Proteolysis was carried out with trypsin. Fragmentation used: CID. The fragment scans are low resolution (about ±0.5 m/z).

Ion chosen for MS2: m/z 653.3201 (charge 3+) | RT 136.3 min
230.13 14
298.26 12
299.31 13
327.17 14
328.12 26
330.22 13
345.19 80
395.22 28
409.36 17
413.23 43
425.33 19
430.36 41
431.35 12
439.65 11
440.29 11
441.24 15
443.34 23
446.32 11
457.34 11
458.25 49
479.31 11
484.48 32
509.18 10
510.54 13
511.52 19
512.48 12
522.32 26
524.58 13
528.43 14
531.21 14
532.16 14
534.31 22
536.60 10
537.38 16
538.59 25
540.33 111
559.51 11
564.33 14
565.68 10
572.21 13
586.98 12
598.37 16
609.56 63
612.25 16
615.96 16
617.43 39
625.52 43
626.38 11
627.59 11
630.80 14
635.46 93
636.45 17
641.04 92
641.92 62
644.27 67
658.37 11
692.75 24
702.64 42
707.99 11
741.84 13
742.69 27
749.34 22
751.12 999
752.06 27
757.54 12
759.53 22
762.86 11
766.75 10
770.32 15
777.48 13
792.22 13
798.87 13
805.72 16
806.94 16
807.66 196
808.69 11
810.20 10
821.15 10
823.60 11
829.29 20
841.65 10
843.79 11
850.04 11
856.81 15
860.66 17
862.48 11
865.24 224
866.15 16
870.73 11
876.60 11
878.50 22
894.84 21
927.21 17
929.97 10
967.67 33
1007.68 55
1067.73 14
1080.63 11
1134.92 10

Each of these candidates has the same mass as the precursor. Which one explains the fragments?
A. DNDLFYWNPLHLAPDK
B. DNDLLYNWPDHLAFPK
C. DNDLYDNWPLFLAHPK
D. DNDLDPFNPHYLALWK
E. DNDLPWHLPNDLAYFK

It's E: DNDLPWHLPNDLAYFK. A count of matched b and y ions gives 8 for A, 7 for B, 10 for C, 8 for D and 18 for E.

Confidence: firm
Peak assignments: b3-NH3 328.12; b3 345.19; b4 458.25; y8++ 484.48; y10++ 609.56; y11++ 702.64; y12++ 751.12; y13++ 807.66; y14++ 865.24; b7 878.50; y8 967.67